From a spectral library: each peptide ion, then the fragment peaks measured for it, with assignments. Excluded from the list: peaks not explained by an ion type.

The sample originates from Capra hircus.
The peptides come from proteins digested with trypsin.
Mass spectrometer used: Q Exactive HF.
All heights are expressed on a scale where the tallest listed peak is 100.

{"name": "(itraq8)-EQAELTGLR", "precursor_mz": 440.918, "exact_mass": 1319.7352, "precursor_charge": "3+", "mz": [101.071, 102.055, 112.087, 158.094, 175.119, 345.226, 434.252, 446.273, 559.354, 562.308, 633.347, 670.386, 688.391], "intensity": [33, 59, 28, 20, 100, 25, 83, 35, 40, 38, 14, 13, 24], "ann": ["Imm-Q", "Imm-E", "Imm-R-NH3", "y1-NH3", "y1", "y3", "b1", "y4", "y5", "b2", "b3", "y6-H2O", "y6"]}
ID confidence: firm

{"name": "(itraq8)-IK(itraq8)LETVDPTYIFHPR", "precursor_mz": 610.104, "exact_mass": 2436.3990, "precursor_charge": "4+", "mz": [102.055, 110.071, 136.076, 175.119, 255.146, 272.172, 285.136, 305.209, 409.232, 418.294, 425.798, 482.342, 546.859, 556.300, 588.379, 597.390, 669.383, 704.430, 832.444, 933.500, 1030.545], "intensity": [12, 52, 100, 21, 19, 39, 12, 31, 17, 29, 64, 27, 37, 53, 16, 18, 35, 56, 33, 14, 14], "ann": ["Imm-E", "Imm-H", "Imm-Y", "y1", "y2-NH3", "y2", "FH internal", "tag ion", "y3", "b1", "b2 2+", "b3 2+", "b4 2+", "y4", "b5-H2O 2+", "b5 2+", "y5", "b7 2+", "y6", "y7", "y8"]}
ID confidence: firm

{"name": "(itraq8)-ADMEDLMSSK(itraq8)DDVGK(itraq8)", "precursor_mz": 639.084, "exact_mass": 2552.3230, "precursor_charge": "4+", "mz": [102.055, 104.053, 219.080, 227.066, 245.077, 305.208, 376.245, 451.315, 491.272, 508.335, 607.404, 622.313, 678.897, 722.414, 750.392, 751.356, 787.931, 866.382, 979.469], "intensity": [18, 56, 6, 5, 5, 17, 23, 14, 74, 42, 13, 28, 5, 28, 5, 15, 6, 100, 27], "ann": ["Imm-E", "Imm-M", "MS internal", "ED-H2O internal", "ED internal", "tag ion", "b1", "y1", "b2", "y2", "y3", "b3", "y7 2+", "y8 2+", "SK(itraq8)DD internal", "b4", "y9 2+", "b5", "b6"]}
ID confidence: firm